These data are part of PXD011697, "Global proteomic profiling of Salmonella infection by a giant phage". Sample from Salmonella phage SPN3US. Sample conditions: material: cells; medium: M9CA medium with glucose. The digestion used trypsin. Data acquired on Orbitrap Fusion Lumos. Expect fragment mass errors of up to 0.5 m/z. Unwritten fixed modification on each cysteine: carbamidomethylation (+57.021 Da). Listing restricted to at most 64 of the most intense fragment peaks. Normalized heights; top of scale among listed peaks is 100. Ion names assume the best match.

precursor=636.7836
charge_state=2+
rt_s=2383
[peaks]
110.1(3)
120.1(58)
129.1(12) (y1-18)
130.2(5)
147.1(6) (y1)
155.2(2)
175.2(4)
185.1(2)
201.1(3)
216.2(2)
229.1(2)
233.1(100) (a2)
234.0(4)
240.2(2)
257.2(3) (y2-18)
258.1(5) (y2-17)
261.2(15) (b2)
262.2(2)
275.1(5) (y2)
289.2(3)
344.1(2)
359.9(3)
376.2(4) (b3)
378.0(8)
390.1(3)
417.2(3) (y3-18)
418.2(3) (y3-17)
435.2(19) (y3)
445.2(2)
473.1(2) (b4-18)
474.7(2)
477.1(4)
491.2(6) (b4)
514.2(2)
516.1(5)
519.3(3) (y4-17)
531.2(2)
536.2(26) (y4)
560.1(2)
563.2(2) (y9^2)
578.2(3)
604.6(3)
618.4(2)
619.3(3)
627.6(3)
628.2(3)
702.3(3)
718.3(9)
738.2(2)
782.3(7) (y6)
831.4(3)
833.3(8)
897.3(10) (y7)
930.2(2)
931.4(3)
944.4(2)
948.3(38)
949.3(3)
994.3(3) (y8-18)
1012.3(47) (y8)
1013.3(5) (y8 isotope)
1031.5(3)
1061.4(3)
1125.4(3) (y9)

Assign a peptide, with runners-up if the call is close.
FIDDM[Oxidation]VTCQK
Confidence: 99%

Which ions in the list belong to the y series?
y1, y2, y3, y4, y6, y7, y8 and y9.

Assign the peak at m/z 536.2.
The ion observed at m/z 536.2 is y4. It represents the last 4 residues (TCQK), charge 1+.

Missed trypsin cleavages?
No, none.

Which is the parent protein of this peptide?
Uncharacterized protein (SPN3US_0185, G5DES8), residues 9 to 18.